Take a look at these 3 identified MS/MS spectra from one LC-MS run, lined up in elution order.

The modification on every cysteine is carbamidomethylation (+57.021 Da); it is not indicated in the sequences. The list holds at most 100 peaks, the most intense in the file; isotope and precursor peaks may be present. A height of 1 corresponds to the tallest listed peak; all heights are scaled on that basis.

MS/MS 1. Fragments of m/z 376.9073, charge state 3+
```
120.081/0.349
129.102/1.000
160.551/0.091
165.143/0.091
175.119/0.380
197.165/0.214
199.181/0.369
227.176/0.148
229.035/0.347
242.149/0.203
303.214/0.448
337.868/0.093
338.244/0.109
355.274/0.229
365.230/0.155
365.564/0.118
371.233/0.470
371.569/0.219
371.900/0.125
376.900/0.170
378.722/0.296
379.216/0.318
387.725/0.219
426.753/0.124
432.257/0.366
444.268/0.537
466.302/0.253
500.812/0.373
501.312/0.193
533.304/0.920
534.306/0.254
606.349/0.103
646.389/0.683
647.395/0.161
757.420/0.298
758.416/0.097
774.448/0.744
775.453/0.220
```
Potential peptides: {"KLLQLTEKR": 0.99}
Ions assigned:
175.12,y1
303.21,y2
432.26,y3
533.30,y4
646.39,y5
774.45,y6
387.73,y6 2+
444.27,y7 2+
500.81,y8 2+
355.27,b3
757.42,y6-NH3
378.72,y6-H2O 2+
379.22,y6-NH3 2+
338.24,b3-NH3
466.30,b4-NH3
371.23,precursor-NH3 3+
199.18,internal LL-CO
227.18,internal LL
242.15,internal LQ
371.57,precursor-NH3 3+ 13C
371.90,precursor-NH3 3+ 13C2
501.31,y8 2+ 13C
534.31,y4 13C
647.40,y5 13C
775.45,y6 13C

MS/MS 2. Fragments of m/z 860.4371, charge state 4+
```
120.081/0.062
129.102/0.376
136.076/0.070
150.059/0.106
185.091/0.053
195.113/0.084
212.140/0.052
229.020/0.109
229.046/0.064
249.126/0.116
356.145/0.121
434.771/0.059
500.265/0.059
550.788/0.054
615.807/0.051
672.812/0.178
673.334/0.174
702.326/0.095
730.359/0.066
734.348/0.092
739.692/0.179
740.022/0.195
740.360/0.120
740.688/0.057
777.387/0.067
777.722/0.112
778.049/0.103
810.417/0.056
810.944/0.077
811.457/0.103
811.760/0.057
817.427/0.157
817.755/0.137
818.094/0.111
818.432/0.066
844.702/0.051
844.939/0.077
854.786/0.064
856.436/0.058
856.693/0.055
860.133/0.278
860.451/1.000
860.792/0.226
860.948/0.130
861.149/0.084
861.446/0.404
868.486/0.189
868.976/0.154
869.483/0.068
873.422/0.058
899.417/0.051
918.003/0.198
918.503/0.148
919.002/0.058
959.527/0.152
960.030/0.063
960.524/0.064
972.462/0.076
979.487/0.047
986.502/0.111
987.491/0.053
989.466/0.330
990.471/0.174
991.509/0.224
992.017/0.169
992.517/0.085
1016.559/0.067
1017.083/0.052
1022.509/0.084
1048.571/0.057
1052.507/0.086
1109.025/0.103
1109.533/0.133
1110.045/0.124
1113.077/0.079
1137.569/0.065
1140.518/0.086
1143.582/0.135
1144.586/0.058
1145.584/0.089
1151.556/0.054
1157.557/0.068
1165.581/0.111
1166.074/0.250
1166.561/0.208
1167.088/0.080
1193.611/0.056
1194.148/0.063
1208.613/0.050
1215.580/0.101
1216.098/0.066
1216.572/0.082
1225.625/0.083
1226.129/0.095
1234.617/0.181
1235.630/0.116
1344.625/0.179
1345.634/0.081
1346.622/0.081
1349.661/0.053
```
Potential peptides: {"KLNFNGEGEPEELM[Oxidation]VDNWRPAQPLKNRQI": 0.90}
Ions assigned:
434.77,y7 2+
810.94,y13 2+
868.49,y14 2+
918.00,y15 2+
991.51,y16 2+
1225.63,y20 2+
817.43,y20 3+
979.49,y25 3+
989.47,b9
1215.58,b11
1344.63,b12
672.81,b12 2+
959.53,y16-CH4SO 2+
972.46,b9-NH3
356.15,internal EPE
120.08,imm. F
817.76,y20 3+ 13C
818.09,y20 3+ 13C2
818.43,y20 3+ 13C3
918.50,y15 2+ 13C
919.00,y15 2+ 13C2
960.03,y16-CH4SO 2+ 13C
960.52,y16-CH4SO 2+ 13C2
990.47,b9 13C
992.02,y16 2+ 13C
992.52,y16 2+ 13C2
1226.13,y20 2+ 13C
1345.63,b12 13C

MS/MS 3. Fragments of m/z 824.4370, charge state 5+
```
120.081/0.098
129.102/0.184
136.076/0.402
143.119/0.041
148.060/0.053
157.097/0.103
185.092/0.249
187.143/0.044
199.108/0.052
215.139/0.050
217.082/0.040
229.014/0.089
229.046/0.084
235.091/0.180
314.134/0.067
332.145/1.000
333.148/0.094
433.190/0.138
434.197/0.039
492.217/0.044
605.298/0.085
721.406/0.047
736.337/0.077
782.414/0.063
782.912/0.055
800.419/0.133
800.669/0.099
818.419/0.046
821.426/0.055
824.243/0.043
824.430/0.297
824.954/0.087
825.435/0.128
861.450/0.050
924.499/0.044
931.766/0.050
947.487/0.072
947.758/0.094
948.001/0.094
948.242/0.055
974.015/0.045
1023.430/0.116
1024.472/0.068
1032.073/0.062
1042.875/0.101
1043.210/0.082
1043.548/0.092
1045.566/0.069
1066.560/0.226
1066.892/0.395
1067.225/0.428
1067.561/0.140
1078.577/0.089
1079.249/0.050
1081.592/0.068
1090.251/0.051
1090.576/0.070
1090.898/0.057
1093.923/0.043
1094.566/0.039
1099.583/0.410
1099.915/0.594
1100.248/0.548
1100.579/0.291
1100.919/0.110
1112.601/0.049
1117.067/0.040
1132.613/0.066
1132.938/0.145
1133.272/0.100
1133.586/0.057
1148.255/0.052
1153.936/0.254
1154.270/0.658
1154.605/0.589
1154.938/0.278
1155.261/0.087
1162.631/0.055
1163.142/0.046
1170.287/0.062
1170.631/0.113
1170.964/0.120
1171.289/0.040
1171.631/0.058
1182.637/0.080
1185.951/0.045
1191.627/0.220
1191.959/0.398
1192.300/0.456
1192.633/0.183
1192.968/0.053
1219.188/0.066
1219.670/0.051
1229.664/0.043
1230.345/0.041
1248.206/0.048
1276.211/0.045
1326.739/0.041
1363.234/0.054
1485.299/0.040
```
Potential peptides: {"KM[Oxidation]TDIMTEGITIVEDINKRREPLPSLEAVYLITPSE": 0.90}
Ions assigned:
148.06,y1
235.09,y2
332.15,y3
433.19,y4
492.22,b4
605.30,b5
736.34,b6
1042.88,b27 3+
1066.56,b28 3+
1099.58,b29 3+
1153.94,b30 3+
1191.63,b31 3+
217.08,y2-H2O
314.13,y3-H2O
1094.57,b19-NH3 2+
824.43,precursor 5+
157.10,internal PS-CO
185.09,internal PS
187.14,internal IT-CO
199.11,internal TP
215.14,internal IT
136.08,imm. Y
333.15,y3 13C
434.20,y4 13C
1043.21,b27 3+ 13C
1043.55,b27 3+ 13C2
1066.89,b28 3+ 13C
1067.23,b28 3+ 13C2
1067.56,b28 3+ 13C3
1099.92,b29 3+ 13C
1100.25,b29 3+ 13C2
1100.58,b29 3+ 13C3
1154.27,b30 3+ 13C
1154.61,b30 3+ 13C2
1154.94,b30 3+ 13C3
1191.96,b31 3+ 13C
1192.30,b31 3+ 13C2
1192.63,b31 3+ 13C3

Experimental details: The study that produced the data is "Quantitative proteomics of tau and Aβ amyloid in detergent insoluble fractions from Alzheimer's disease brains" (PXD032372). organism=Homo sapiens. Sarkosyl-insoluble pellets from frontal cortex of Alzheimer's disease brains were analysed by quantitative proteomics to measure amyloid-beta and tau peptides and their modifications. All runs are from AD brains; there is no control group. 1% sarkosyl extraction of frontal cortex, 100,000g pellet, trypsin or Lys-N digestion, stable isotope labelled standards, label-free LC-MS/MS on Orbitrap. The digesting enzyme was Lys-N. Fragmentation was carried out by HCD, with Orbitrap Eclipse as the instrument.